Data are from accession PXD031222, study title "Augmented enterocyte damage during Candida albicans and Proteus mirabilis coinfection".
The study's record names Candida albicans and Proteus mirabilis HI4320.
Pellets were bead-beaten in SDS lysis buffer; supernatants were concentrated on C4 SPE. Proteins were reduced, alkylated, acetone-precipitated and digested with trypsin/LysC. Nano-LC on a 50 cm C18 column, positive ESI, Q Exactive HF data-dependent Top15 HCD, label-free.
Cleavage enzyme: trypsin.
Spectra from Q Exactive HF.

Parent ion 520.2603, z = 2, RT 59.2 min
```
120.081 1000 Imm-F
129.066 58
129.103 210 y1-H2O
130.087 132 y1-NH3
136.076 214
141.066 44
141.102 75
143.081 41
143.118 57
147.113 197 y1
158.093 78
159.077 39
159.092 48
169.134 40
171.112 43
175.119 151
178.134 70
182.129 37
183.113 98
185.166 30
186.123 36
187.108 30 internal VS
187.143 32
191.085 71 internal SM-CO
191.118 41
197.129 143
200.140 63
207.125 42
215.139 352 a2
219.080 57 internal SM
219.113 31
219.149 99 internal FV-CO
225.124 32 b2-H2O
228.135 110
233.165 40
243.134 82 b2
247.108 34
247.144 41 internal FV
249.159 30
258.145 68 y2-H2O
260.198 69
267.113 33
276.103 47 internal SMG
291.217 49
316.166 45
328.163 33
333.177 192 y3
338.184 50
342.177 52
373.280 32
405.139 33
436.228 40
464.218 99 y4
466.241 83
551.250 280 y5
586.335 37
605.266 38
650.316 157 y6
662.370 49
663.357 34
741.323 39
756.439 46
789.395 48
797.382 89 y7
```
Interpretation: ELFVSMGEK (secure, 99%)
Modified residues: none | Monoisotopic mass: 1038.5056 Da | Precursor mass error: +0.4 ppm | Cleavages seen: 6 of 8 | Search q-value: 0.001 | Protein match: Dual-specificity RNA methyltransferase RlmN (rlmN, B4EZT6) | Residues: 39-47 | Protein's organism: Proteus mirabilis | Measured neutral mass: 1038.506 Da